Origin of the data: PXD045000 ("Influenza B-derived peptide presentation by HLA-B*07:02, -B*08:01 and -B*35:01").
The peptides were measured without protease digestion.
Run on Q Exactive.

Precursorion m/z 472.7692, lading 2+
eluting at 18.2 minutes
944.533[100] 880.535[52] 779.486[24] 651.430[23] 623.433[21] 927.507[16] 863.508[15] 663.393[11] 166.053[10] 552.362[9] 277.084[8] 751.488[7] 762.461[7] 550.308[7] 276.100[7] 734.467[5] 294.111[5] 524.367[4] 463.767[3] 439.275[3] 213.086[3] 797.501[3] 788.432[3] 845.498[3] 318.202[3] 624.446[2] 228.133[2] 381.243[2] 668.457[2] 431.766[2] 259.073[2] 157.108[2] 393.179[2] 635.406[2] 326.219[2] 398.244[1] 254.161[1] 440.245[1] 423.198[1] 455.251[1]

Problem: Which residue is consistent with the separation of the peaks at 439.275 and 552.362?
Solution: The spacing comes out at 113.087. That corresponds to leucine or isoleucine (L/I), residue mass 113.084.

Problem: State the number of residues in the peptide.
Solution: It has 8 residues.

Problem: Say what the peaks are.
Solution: y1+ = 166.053 | y2+ = 294.111 | y3+ = 393.179 | y7+ = 788.432 | b2+ = 254.161 | b4+ = 439.275 | b5+ = 552.362 | b6+ = 651.430 | b6++ = 326.219 | b7+ = 779.486 | y2-H2O+ = 276.100 | y2-NH3+ = 277.084 | b7-NH3+ = 762.461 | b7-H2O++ = 381.243 | a5+ = 524.367 | a6+ = 623.433 | a7+ = 751.488 | precursor-H2O++ = 463.767 | precursor+ = 944.533

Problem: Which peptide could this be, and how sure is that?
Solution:
* RPGKIVQM[Oxidation] (99%)

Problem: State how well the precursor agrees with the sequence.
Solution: Taking 472.7709 as the calculated m/z, the error equals -3.7 ppm.

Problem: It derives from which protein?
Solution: Serine/threonine-protein phosphatase PP1-beta catalytic subunit (PPP1CB, P62140), residues 22 to 29.

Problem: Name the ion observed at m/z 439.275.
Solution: The ion at m/z 439.275 is b4+, corresponding to the first 4 residues (RPGK), charge 1+.

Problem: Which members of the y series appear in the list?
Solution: y1, y2, y3 and y7.